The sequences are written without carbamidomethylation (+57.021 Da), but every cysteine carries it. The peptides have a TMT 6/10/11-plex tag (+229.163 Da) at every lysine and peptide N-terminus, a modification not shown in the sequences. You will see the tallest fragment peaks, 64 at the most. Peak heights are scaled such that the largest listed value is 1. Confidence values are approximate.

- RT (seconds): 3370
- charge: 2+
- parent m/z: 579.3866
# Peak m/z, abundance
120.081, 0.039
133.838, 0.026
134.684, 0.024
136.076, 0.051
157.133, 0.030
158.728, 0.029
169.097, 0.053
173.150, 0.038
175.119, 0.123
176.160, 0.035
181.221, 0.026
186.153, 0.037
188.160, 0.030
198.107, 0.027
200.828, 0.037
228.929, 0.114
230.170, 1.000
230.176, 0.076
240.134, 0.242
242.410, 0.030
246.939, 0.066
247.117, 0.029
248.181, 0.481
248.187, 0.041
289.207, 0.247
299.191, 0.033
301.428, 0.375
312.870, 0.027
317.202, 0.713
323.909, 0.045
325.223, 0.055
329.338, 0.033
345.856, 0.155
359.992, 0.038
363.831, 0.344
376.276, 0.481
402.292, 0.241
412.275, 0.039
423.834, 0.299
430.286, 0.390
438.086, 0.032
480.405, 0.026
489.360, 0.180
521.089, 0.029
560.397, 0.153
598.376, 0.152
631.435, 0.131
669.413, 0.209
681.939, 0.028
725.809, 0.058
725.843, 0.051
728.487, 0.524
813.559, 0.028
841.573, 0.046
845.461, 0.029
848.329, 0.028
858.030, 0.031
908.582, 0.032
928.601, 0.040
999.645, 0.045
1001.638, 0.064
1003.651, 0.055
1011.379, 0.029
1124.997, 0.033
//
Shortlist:
1. SLPAALK - 0.99
Mods: only the fixed ones
Molecular formula: C48[13C]8H98N10[15N]2O13
Precursor error: +0.1 ppm
Bond coverage: 6 of 6
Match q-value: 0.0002
Taxon: Mus musculus
Precursor neutral mass: 1156.759 Da
Residues whose order the peaks leave open: none
Labelled peaks: 169.097 (internal-PA); 230.170 (whole tag); 240.134 (internal-PAA); 289.207 (a1); 317.202 (b1); 376.276 (y1); 402.292 (a2); 412.275 (b2-H2O); 430.286 (b2); 489.360 (y2); 560.397 (y3); 598.376 (b4); 631.435 (y4); 669.413 (b5); 728.487 (y5); 841.573 (y6)

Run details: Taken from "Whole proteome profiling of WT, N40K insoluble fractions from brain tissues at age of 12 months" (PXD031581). The material is from Mus musculus. Experimental condition: run type: fraction series; material: hippocampus; time: 12 months of age; extract: RIPA-insoluble fraction (8 M urea, 2% SDS); tmt mix: wild type and N40K transgenic; fraction: 25. Enzymatic digestion was performed using trypsin. Instrument: Q Exactive HF (fragmentation by HCD).